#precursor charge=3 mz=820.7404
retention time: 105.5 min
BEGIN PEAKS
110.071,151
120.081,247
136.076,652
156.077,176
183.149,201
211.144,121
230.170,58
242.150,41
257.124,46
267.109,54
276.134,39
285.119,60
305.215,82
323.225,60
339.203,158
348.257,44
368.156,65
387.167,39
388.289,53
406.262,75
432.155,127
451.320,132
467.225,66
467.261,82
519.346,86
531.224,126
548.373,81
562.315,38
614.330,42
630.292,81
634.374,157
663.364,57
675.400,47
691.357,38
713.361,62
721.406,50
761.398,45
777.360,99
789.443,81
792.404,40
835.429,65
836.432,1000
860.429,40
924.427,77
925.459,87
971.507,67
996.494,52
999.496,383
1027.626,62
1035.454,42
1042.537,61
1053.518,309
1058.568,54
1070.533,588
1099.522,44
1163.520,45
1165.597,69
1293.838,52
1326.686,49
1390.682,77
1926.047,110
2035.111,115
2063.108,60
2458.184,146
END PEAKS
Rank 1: (+304.21)-TLDSDYAPLQQFFVVM(+15.99)EH
Est. probability: 99%
Mods: a TMTpro tag on the N-terminus and oxidation on M16 | Error: -0.4 ppm | Intensity explained: 74% | Backbone bonds with an ion: 14 of 17 | Protein's organism: Rattus norvegicus | Measured neutral mass: 2459.199 Da | Residues whose order the peaks leave open: P8-Q11
Assigned peaks:
| m/z | ion |
|---|---|
| 110.071 | imm. H |
| 120.081 | imm. F |
| 136.076 | imm. Y |
| 156.077 | y1 |
| 183.149 | int PL-CO |
| 211.144 | int PL |
| 242.150 | int LQ |
| 257.124 | int QQ |
| 267.109 | y2-H2O |
| 276.134 | int QF |
| 285.119 | y2 |
| 305.215 | cleaved tag |
| 339.203 | int PLQ |
| 368.156 | y3-CH4SO |
| 406.262 | b1 |
| 432.155 | y3 |
| 467.225 | y4-CH4SO |
| 467.261 | int PLQQ |
| 519.346 | b2 |
| 531.224 | y4 |
| 614.330 | int PLQQF |
| 630.292 | y5 |
| 634.374 | b3 |
| 713.361 | y6-CH4SO |
| 721.406 | b4 |
| 761.398 | int PLQQFF |
| 777.360 | y6 |
| 836.432 | b5 |
| 860.429 | y7-CH4SO |
| 924.427 | y7 |
| 971.507 | a6 |
| 999.496 | b6 |
| 1035.454 | y8-NH3 |
| 1042.537 | a7 |
| 1070.533 | b7 |
| 1163.520 | y9-NH3 |
| 1326.686 | y11-CH4SO |
| 1390.682 | y11 |

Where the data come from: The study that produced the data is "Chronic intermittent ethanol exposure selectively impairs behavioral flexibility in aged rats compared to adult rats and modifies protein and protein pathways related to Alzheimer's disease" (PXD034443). Taxonomy: Rattus norvegicus. Sample conditions: material: hippocampus; time: young adult (8 weeks old at start); tmt mix: ethanol gavage and water gavage rats; fraction: 4. Peptides were generated by digestion with trypsin. Instrument | Q Exactive HF.